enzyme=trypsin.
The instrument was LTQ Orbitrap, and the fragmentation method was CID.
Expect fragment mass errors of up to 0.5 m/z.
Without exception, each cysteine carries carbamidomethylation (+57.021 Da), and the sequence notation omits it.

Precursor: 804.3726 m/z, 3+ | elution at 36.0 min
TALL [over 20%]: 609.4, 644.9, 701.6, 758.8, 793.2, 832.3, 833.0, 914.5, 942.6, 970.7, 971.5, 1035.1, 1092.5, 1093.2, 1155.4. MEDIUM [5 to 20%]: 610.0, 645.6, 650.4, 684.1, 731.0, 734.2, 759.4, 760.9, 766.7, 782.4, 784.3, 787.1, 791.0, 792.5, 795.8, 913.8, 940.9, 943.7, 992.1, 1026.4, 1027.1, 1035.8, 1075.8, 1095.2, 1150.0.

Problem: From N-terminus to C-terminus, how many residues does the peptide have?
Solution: It contains 21 residues.

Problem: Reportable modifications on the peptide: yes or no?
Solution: None.

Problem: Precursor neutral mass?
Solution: Applying (m/z − 1.00728) × 3 yields 2410.096 Da.

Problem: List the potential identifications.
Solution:
* LNDQGGYFDLAPTDLGENCRR (99%)

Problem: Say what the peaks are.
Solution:
y5 734.2
y10^2+ 609.4
y11^2+ 644.9
y12^2+ 701.6
y13^2+ 758.8
y14^2+ 832.3
y15^2+ 913.8
y16^2+ 942.6
y17^2+ 970.7
y18^2+ 1035.1
y19^2+ 1092.5
y20^2+ 1150.0
y20^3+ 766.7

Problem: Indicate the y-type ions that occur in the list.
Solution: y5, y10, y11, y12, y13, y14, y15, y16, y17, y18, y19 and y20.

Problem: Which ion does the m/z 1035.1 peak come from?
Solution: m/z: 1035.1 | Ion: y18^2+ | Description: the last 18 residues (QGGYFDLAPTDLGENCRR), charge 2+

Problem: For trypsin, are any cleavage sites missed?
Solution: 1 altogether: after R20.